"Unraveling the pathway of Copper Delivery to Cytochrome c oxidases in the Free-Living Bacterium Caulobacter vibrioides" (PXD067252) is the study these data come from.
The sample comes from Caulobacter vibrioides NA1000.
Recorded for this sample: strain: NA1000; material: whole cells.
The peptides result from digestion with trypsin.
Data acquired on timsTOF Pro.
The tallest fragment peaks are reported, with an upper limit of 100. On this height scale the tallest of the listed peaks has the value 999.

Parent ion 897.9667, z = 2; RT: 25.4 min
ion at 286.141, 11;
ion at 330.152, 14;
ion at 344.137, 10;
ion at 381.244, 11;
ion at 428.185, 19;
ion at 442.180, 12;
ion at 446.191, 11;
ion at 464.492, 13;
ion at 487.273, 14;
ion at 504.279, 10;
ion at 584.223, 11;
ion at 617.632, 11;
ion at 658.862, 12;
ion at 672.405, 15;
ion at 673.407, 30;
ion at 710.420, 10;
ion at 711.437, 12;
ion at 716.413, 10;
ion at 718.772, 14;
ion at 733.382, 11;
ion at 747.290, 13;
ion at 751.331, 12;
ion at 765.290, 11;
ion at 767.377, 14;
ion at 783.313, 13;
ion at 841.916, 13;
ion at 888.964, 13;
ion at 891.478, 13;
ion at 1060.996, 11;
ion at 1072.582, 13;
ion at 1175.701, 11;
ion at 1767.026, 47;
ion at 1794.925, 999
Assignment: GQ(deam)TASSSYKPAVLSNGVK, uncertain
Ions assigned:
504.279: y5
1175.701: y11
446.191: b5
783.313: b8
428.185: b5-H2O
765.290: b8-H2O
888.964: prec-H2O++
1794.925: prec